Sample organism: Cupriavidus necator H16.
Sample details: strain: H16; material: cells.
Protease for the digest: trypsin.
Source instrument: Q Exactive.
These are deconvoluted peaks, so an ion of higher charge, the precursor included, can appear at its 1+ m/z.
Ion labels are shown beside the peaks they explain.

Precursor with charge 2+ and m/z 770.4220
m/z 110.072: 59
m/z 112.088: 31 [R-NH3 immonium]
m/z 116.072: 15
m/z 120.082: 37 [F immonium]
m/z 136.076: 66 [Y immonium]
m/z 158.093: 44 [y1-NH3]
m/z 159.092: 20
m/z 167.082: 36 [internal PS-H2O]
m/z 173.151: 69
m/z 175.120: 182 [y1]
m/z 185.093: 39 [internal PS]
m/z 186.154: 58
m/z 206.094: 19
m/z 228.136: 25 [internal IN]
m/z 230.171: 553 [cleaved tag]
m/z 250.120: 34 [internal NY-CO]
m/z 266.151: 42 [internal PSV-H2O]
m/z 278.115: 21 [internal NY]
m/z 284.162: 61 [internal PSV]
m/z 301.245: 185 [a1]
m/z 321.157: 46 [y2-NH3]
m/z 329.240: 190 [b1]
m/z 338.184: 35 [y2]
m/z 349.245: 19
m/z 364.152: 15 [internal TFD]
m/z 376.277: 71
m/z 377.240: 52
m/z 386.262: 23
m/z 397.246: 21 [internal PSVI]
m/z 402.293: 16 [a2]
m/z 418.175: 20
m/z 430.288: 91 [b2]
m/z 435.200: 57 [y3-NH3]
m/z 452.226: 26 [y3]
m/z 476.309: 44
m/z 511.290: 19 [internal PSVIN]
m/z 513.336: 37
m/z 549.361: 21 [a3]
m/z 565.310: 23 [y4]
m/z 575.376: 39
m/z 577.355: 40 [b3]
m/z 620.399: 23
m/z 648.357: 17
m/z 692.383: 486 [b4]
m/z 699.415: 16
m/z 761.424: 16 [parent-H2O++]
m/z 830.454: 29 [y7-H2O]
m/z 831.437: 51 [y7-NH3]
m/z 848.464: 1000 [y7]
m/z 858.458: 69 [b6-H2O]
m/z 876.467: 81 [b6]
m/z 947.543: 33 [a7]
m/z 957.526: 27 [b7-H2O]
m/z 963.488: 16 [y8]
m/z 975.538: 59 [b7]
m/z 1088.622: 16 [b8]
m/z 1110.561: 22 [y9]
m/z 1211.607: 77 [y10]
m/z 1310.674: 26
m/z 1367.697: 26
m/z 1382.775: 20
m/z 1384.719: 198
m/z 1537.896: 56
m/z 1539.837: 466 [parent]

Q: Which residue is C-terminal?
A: Arginine [R].

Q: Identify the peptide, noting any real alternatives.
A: [TMT6plex]-VTFDPSVINYR
Estimated probability: 99%